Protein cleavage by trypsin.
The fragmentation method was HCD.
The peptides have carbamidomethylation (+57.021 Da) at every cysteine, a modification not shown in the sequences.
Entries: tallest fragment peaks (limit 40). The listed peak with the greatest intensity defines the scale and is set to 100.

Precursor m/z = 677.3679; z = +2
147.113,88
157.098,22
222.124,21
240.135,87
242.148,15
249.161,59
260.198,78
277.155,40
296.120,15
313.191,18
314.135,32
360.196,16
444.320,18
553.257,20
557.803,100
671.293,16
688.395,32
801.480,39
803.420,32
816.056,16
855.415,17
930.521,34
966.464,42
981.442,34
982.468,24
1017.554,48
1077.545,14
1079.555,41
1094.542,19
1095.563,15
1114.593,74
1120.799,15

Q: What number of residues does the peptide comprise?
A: It contains 12 residues.

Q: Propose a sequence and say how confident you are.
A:
#1 [-17.0265]-QKPSEIEDAIIK - firm

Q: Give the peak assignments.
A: 147.113 = y1; 222.124 = b2-H2O; 240.135 = b2; 260.198 = y2; 313.191 = internal-KPS; 314.135 = internal-PSE; 444.320 = y4; 553.257 = b5; 557.803 = y10(2+); 671.293 = internal-PSEIED; 688.395 = y6; 801.480 = y7; 930.521 = y8; 981.442 = b9; 1017.554 = y9; 1094.542 = b10; 1114.593 = y10

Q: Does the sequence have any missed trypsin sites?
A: No site was missed.

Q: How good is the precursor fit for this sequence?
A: Calc. m/z 677.3666, error +1.8 ppm.